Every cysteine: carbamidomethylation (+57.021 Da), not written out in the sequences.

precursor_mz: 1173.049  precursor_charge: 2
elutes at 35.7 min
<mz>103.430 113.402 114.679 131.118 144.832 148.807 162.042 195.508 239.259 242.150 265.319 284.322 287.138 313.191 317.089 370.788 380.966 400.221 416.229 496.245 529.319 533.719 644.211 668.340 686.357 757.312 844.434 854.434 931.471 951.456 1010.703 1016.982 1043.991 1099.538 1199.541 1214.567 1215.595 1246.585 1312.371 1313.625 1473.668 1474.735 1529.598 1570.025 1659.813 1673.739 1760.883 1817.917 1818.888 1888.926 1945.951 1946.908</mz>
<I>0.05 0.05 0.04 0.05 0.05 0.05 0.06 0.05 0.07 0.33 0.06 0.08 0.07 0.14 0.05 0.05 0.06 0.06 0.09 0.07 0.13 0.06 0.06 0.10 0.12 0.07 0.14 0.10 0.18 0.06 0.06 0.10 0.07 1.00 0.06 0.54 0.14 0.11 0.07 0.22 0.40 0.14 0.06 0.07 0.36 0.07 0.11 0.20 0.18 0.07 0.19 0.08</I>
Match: LQASGAGTWCVDPASGEELRPGS
P(correct): 90%
Explained intensity: 47%; Organism: Homo sapiens; Measured neutral mass: 2344.083 Da; Residues whose order the peaks leave open: L1-Q2, G5-T8, P13-E18, R20-S23
Explained peaks: 416.229 = y4+ | 529.319 = y5+ | 1099.538 = y11+ | 1214.567 = y12+ | 1313.625 = y13+ | 1473.668 = y14+ | 242.150 = b2+ | 313.191 = b3+ | 400.221 = b4+ | 686.357 = b8+ | 668.340 = b8-H2O+ | 287.138 = int QAS

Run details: In terms of species, the sample is from Homo sapiens. Fragmentation used: HCD.